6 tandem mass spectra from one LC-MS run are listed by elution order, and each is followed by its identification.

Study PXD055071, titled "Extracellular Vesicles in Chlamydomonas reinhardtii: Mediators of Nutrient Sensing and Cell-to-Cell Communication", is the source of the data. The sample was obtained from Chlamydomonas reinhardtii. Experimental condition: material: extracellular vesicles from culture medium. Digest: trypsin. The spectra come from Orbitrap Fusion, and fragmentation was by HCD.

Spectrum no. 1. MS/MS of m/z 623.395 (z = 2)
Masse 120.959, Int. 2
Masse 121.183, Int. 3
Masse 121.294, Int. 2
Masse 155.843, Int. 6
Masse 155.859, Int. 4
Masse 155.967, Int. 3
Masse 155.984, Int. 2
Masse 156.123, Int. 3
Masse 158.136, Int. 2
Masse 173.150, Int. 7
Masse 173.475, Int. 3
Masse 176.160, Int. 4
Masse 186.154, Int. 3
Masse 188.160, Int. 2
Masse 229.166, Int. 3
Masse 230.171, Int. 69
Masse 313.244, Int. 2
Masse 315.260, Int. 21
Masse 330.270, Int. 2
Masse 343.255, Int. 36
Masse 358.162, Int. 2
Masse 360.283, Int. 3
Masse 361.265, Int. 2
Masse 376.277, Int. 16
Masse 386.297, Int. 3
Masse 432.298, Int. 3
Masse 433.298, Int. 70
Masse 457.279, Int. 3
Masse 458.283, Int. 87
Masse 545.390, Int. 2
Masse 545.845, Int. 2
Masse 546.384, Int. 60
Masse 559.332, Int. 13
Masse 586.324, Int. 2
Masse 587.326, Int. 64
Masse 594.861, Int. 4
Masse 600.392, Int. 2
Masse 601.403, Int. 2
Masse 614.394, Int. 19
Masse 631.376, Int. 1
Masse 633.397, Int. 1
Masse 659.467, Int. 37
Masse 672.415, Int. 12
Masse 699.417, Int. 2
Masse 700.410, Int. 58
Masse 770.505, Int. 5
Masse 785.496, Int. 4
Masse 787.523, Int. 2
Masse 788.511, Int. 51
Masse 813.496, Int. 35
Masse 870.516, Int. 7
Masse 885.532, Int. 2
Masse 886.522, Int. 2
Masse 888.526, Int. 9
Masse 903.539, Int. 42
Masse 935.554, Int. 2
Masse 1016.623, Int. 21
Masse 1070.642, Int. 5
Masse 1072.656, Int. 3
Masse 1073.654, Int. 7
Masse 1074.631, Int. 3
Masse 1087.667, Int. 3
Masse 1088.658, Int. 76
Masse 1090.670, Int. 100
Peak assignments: 376.277 [y1 +K(+229.16)], 433.298 [y2 +G], 546.384 [y3 +I], 659.467 [y4 +I], 788.511 [y5 +E], 903.539 [y6 +D], 343.255 [b1 +(+229.16)-L], 458.283 [b2 +D], 587.326 [b3 +E], 700.410 [b4 +I], 813.496 [b5 +I], 870.516 [b6 +G], 770.505 [y5-H2O], 885.532 [y6-H2O], 315.260 [a1], 559.332 [a3], 672.415 [a4], 785.496 [a5], 614.394 [parent-H2O²⁺], 358.162 [DEI internal], 230.171 [tag ion]
Peptide candidates:
  (+229.16)-LDEIIGK(+229.16), probability 99%
Modifications: a TMT 6/10/11-plex tag on the N-terminus and a TMT 6/10/11-plex tag on K7 | Theoretical neutral mass: 1244.7746 Da

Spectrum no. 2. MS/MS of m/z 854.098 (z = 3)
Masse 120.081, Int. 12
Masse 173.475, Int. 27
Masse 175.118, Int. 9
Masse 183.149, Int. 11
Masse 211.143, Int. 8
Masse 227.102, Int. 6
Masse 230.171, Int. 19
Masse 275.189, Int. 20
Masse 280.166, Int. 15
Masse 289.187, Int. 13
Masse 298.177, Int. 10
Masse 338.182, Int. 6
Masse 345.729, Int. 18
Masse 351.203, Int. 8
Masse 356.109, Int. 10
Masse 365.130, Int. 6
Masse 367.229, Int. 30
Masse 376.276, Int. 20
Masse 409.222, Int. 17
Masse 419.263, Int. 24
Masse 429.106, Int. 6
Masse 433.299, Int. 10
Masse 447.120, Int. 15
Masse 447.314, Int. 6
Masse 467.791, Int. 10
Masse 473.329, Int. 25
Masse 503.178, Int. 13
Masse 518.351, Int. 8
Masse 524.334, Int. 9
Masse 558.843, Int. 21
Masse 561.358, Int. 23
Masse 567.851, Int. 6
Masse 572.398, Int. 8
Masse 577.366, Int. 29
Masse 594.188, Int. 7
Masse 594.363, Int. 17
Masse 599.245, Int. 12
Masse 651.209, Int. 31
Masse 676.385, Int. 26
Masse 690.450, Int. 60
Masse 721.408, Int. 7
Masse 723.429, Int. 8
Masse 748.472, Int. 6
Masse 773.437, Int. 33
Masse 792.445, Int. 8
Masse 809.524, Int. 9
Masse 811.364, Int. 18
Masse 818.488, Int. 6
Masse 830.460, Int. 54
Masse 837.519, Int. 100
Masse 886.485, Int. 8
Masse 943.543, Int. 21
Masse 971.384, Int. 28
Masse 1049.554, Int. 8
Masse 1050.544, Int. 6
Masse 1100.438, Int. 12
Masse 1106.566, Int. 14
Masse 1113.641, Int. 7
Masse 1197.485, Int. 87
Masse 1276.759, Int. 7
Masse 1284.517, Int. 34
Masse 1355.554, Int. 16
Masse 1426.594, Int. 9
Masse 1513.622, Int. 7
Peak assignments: 175.118 [y1 +R], 338.182 [y2 +Y], 409.222 [y3 +A], 811.364 [y7], 971.384 [y8 +C(+57.02)], 1100.438 [y9 +E], 1197.485 [y10 +P], 599.245 [y10²⁺], 1284.517 [y11 +S], 1355.554 [y12 +A], 1426.594 [y13 +A], 1513.622 [y14 +S], 367.229 [b1 +(+229.16)-H], 577.366 [b3 +PL], 289.187 [b3²⁺], 690.450 [b4 +I], 345.729 [b4²⁺], 837.519 [b5 +F], 419.263 [b5²⁺], 467.791 [b6²⁺ +P], 524.334 [b7²⁺ +L], 567.851 [b8²⁺ +S], 1276.759 [b10 +AA], 558.843 [b8-H2O²⁺], 594.363 [b9-H2O²⁺], 809.524 [a5], 183.149 [PL-CO internal], 211.143 [PL internal], 227.102 [PE internal], 280.166 [PLS-H2O internal], 298.177 [PLS internal], 120.081 [imm. F], 230.171 [tag ion]
Peptide candidates:
  (+229.16)-HPLIFPLSAASPEC(+57.02)SAEDAYR, probability 99%
Modifications: a TMT 6/10/11-plex tag on the N-terminus and carbamidomethylation on C14 | Theoretical neutral mass: 2559.2631 Da

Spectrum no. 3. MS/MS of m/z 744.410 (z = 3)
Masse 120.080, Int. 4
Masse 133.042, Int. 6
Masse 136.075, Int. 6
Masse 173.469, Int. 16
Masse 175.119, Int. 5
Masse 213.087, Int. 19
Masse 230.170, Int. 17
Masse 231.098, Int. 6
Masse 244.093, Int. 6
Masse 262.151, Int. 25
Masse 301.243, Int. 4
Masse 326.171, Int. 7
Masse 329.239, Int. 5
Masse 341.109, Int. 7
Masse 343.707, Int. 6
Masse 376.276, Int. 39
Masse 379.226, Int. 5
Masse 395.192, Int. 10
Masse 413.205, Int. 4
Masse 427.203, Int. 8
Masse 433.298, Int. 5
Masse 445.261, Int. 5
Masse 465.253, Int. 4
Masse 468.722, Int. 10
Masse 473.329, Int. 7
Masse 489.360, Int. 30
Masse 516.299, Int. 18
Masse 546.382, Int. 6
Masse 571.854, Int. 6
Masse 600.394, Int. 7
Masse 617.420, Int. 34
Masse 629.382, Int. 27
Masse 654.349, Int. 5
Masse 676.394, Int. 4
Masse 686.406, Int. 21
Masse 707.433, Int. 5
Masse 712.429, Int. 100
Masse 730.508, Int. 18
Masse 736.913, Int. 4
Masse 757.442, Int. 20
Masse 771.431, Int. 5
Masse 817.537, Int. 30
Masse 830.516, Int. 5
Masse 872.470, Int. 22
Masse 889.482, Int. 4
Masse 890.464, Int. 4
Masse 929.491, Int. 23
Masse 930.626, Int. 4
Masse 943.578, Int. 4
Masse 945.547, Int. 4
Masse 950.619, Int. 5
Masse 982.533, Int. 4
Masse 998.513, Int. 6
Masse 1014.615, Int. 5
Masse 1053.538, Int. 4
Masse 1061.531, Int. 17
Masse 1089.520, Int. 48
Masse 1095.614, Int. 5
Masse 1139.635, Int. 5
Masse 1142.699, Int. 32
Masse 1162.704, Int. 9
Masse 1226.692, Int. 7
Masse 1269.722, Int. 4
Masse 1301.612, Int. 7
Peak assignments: 376.276 [y1 +K(+229.16)], 489.360 [y2 +L], 617.420 [y3 +Q], 730.508 [y4 +L], 817.537 [y5 +S], 930.626 [y6 +L], 1142.699 [y8 +PD], 571.854 [y8²⁺], 445.261 [b3 +(+229.16)-GAS], 516.299 [b4 +A], 629.382 [b5 +L], 686.406 [b6 +G], 757.442 [b7 +A], 872.470 [b8 +D], 929.491 [b9 +G], 1089.520 [b10 +C(+57.02)], 1301.612 [b12 +PD], 600.394 [y3-NH3], 1061.531 [a10], 213.087 [PD internal], 244.093 [GAD internal], 326.171 [PDL internal], 413.205 [PDLS internal], 654.349 [PDLSLQ internal], 133.042 [imm. C(cam)], 230.170 [tag ion]
Peptide candidates:
  (+229.16)-GASALGADGC(+57.02)PDLSLQLK(+229.16), probability 99%
Modifications: a TMT 6/10/11-plex tag on the N-terminus, carbamidomethylation on C10 and a TMT 6/10/11-plex tag on K18 | Theoretical neutral mass: 2230.2033 Da

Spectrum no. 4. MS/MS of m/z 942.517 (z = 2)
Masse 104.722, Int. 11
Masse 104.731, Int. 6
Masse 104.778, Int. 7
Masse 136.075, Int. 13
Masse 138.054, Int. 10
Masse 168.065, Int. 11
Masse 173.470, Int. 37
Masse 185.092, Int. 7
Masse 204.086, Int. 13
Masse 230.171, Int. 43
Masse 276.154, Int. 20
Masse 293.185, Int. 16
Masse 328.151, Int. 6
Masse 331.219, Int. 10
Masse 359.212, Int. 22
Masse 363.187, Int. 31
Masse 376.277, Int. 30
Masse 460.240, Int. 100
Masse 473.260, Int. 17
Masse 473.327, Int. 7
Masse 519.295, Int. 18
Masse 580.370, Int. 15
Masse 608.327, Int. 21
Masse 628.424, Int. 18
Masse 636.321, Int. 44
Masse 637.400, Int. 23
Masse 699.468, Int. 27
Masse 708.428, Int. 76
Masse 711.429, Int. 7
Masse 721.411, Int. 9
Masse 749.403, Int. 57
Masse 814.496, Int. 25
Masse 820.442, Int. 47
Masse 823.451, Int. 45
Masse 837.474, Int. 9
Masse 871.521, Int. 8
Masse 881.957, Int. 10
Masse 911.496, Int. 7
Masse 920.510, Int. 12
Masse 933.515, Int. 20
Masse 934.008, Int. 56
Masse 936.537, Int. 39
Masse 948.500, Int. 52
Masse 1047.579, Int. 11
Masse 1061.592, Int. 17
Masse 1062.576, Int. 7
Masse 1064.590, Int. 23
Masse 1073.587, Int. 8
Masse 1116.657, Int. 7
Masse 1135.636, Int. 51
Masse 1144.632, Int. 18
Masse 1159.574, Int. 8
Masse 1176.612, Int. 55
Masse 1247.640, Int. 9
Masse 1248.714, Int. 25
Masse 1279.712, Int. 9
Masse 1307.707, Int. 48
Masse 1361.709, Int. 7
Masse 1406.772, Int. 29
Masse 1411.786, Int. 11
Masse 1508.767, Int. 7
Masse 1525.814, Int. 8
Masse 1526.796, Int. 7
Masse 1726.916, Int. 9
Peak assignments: 376.277 [y1 +K(+229.16)], 580.370 [y3 +GF], 637.400 [y4 +G], 708.428 [y5 +A], 823.451 [y6 +D], 936.537 [y7 +I], 1064.590 [y8 +Q], 1135.636 [y9 +A], 1248.714 [y10 +L], 1411.786 [y11 +Y], 1525.814 [y12 +N], 359.212 [b1 +(+229.16)-E], 473.260 [b2 +N], 636.321 [b3 +Y], 749.403 [b4 +L], 820.442 [b5 +A], 948.500 [b6 +Q], 1061.592 [b7 +I], 1176.612 [b8 +D], 1247.640 [b9 +A], 1361.709 [b11 +GG], 1508.767 [b12 +F], 1047.579 [y8-NH3], 1159.574 [b8-NH3], 331.219 [a1], 608.327 [a3], 721.411 [a4], 920.510 [a6], 933.515 [parent-H2O²⁺], 934.008 [parent-NH3²⁺], 136.075 [imm. Y], 230.171 [tag ion]
Peptide candidates:
  (+229.16)-ENYLAQIDAGGFK(+229.16), probability 99%
Modifications: a TMT 6/10/11-plex tag on the N-terminus and a TMT 6/10/11-plex tag on K13 | Theoretical neutral mass: 1883.0195 Da

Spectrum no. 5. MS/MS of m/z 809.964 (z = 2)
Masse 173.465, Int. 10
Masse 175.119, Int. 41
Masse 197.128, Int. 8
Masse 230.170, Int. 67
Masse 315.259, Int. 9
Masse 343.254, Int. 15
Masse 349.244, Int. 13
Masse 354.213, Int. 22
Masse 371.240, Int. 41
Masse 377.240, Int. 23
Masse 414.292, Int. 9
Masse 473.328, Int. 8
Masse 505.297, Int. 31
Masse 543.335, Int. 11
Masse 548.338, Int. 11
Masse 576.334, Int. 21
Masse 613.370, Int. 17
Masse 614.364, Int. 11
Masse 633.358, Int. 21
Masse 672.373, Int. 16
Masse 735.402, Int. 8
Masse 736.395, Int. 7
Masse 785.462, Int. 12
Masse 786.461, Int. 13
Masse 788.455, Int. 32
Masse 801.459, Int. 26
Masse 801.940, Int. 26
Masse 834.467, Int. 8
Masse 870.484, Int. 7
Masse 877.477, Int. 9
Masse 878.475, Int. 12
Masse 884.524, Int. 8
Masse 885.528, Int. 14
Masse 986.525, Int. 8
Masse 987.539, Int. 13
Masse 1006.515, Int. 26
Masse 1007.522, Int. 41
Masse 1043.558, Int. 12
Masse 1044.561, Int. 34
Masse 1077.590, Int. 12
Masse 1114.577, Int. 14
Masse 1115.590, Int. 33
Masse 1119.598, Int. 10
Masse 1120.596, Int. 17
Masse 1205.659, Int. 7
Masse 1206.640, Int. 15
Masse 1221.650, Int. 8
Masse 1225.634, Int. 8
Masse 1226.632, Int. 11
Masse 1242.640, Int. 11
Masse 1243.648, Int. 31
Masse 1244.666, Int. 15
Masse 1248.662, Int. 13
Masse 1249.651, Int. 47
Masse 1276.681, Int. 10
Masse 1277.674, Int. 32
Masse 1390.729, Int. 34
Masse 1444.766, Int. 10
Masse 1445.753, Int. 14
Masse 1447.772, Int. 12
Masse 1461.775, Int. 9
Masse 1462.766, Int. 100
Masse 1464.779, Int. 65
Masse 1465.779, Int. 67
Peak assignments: 175.119 [y1 +R], 735.402 [y7], 834.467 [y8 +V], 1276.681 [y12], 343.254 [b1 +(+229.16)-L], 414.292 [b2 +A], 543.335 [b3 +E], 672.373 [b4 +E], 785.462 [b5 +L], 884.524 [b6 +V], 315.259 [a1], 801.459 [parent-NH3²⁺], 230.170 [tag ion], 786.461 [b5 M+1]
Peptide candidates:
  (+229.16)-LAEELVSTATTVR, probability 90%
Modifications: a TMT 6/10/11-plex tag on the N-terminus | Theoretical neutral mass: 1617.9140 Da

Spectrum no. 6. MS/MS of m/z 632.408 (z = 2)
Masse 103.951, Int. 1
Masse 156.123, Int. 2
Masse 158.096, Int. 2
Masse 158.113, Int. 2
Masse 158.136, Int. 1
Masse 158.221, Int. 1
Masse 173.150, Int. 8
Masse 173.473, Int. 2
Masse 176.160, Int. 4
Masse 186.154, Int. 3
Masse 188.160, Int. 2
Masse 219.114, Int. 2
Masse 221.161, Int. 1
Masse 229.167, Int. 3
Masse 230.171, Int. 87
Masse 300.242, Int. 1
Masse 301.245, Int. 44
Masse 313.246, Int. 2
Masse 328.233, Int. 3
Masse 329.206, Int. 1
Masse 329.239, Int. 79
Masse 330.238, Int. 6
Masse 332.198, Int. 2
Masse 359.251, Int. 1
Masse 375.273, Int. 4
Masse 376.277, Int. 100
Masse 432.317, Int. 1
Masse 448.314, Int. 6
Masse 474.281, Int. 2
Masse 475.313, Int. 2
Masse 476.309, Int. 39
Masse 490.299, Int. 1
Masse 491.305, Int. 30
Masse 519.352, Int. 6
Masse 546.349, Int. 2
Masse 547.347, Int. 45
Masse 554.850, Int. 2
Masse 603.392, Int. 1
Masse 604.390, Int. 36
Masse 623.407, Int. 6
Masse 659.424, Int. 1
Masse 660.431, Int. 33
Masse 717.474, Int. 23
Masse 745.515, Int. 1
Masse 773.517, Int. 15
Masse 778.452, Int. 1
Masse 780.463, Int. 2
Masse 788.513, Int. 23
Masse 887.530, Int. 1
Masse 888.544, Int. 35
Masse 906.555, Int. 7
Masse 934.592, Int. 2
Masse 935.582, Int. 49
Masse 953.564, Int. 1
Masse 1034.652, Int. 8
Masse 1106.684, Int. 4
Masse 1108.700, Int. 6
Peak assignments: 376.277 [y1 +K(+229.16)], 491.305 [y2 +D], 604.390 [y3 +L], 717.474 [y4 +L], 788.513 [y5 +A], 935.582 [y6 +F], 329.239 [b1 +(+229.16)-V], 476.309 [b2 +F], 547.347 [b3 +A], 660.431 [b4 +L], 773.517 [b5 +L], 888.544 [b6 +D], 359.251 [y1-NH3], 474.281 [y2-NH3], 301.245 [a1], 448.314 [a2], 519.352 [a3], 745.515 [a5], 623.407 [parent-H2O²⁺], 219.114 [FA internal], 332.198 [FAL internal], 230.171 [tag ion]
Peptide candidates:
  (+229.16)-VFALLDK(+229.16), probability 99%
Modifications: a TMT 6/10/11-plex tag on the N-terminus and a TMT 6/10/11-plex tag on K7 | Theoretical neutral mass: 1262.8004 Da